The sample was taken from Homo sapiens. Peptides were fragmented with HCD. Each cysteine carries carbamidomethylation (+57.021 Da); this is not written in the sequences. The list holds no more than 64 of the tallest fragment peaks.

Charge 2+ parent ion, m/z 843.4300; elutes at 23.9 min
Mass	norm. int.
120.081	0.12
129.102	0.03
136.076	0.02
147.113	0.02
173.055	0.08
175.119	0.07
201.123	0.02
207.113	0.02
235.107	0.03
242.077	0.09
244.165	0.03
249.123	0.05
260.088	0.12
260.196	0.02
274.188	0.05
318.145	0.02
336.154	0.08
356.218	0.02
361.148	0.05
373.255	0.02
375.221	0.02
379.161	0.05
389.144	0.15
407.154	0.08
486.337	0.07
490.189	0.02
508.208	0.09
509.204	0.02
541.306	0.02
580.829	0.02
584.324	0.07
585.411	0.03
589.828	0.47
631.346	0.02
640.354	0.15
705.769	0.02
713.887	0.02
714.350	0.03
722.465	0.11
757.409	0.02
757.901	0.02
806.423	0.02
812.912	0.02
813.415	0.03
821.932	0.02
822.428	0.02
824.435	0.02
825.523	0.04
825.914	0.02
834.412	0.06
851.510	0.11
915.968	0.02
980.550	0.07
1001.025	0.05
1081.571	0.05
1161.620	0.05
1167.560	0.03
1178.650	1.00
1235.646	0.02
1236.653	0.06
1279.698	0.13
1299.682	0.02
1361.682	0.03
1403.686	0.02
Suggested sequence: (carb)-ESFTPTEEHVLVVR - very high
Molecular formula: C74H116N20O25
Bond coverage: 13 of 13
Protein match: Sphingomyelin phosphodiesterase 4 (SMPD4, Q9NXE4)
Residues: 357-370
Peak assignments: [(120.081, "imm F"), (173.055, "b1"), (175.119, "y1"), (207.113, "int(SF-28)"), (235.107, "int(SF)"), (242.077, "b2-18"), (249.123, "int(FT)"), (260.088, "b2"), (274.188, "y2"), (318.145, "int(SFT-18)"), (336.154, "int(SFT)"), (373.255, "y3"), (379.161, "a3"), (389.144, "b3-18"), (407.154, "b3"), (486.337, "y4"), (490.189, "b4-18"), (508.208, "b4"), (541.306, "y9^2+"), (580.829, "y10-18^2+"), (585.411, "y5"), (589.828, "y10^2+"), (631.346, "y11-18^2+"), (640.354, "y11^2+"), (713.887, "y12^2+"), (722.465, "y6"), (757.409, "y13^2+"), (834.412, "prec-18^2+"), (851.510, "y7"), (980.550, "y8"), (1161.620, "y10-17"), (1178.650, "y10"), (1279.698, "y11")]